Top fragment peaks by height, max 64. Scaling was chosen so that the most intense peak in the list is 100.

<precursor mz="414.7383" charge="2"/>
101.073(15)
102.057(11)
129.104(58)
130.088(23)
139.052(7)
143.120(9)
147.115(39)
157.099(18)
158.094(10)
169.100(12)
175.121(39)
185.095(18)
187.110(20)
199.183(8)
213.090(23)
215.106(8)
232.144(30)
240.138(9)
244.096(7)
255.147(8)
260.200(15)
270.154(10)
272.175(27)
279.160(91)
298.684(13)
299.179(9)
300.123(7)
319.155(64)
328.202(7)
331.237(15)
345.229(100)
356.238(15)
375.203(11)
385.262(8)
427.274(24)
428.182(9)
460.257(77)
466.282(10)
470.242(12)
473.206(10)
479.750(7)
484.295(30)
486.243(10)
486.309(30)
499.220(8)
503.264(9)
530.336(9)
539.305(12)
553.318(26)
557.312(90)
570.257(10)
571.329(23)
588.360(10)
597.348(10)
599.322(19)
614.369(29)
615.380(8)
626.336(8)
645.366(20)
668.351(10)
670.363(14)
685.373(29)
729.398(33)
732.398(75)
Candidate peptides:
1. VDQTIPR, very high, 99%
Modified residues: none
Formula: C35H61N11O12
Bonds covered: 6 of 6
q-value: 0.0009
From protein: 2-C-methyl-D-erythritol 4-phosphate cytidylyltransferase (ispD, A0AAW9K708)
Species: Carnobacterium maltaromaticum
Annotation: y1 (175.121), y2 (272.175), y3 (385.262), y4 (486.309), y5 (614.369), y6 (729.398), b2 (215.106), y1-17 (158.094), y2-17 (255.147), y5-17 (597.348), y5-18(2+) (298.684), y5-17(2+) (299.179), a2 (187.110), immonium Q (101.073)

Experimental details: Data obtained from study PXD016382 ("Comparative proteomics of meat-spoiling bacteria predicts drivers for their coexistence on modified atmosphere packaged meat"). The sample: material: bacterial cells; medium: meat simulation medium; time: exponential growth phase. Proteolysis was carried out with trypsin. Data were collected with HCD fragmentation on Q Exactive HF-X.